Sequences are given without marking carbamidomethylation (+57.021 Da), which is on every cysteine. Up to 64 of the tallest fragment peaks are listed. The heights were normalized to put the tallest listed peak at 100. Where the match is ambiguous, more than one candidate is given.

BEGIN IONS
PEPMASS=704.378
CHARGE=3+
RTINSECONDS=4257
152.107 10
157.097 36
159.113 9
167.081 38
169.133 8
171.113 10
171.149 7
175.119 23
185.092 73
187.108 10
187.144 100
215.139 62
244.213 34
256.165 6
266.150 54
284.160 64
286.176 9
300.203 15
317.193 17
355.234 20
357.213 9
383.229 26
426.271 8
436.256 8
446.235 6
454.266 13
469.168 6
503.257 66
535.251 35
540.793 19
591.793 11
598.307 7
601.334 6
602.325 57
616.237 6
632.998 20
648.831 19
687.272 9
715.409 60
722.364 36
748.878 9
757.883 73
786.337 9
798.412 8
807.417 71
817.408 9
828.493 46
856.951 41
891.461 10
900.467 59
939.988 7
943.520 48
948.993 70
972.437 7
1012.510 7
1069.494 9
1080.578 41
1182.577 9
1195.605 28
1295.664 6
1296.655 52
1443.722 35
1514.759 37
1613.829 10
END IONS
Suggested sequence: ITPSVVAFTDHDILVGEAAR, 99%
Mods: none; Bonds covered: 17 of 19; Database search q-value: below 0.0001; Protein match: Heat shock protein 70 family (EHI_001950, C4M5K9); Observed mass: 2110.112 Da; Residues the ladder does not order: I1-T2
Matched peaks: 175.12 [y1] | 317.19 [y3] | 446.24 [y4] | 503.26 [y5] | 602.33 [y6] | 715.41 [y7] | 828.49 [y8] | 943.52 [y9] | 1080.58 [y10] | 540.79 [y10^2+] | 1195.61 [y11] | 598.31 [y11^2+] | 1296.66 [y12] | 648.83 [y12^2+] | 1443.72 [y13] | 722.36 [y13^2+] | 1514.76 [y14] | 757.88 [y14^2+] | 1613.83 [y15] | 807.42 [y15^2+] | 856.95 [y16^2+] | 900.47 [y17^2+] | 948.99 [y18^2+] | 633.00 [y18^3+] | 215.14 [b2] | 748.88 [y14-H2O^2+] | 798.41 [y15-H2O^2+] | 891.46 [y17-H2O^2+] | 939.99 [y18-H2O^2+] | 187.14 [a2] | 157.10 [int. VG] | 159.11 [int. SV-CO] | 167.08 [int. PS-H2O] | 171.11 [int. VA] | 185.09 [int. PS] | 187.11 [int. SV] | 266.15 [int. PSV-H2O] | 284.16 [int. PSV] | 286.18 [int. SVV] | 357.21 [int. SVVA] | 383.23 [int. PSVV] | 454.27 [int. PSVVA] | 469.17 [int. TDHD] | 601.33 [int. PSVVAF]

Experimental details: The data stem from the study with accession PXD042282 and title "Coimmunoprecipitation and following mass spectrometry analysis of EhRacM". Taxonomy: Entamoeba histolytica HM-1:IMSS. Experimental condition: strain: HM-1:IMSS; material: trophozoites; genotype: empty vector (pEhEx-HA mock); treatment: DSP crosslinking; medium: BIS medium; extract: anti-HA co-immunoprecipitation eluate. The proteins had been digested by trypsin. What were the spectra measured on? Orbitrap Fusion Lumos.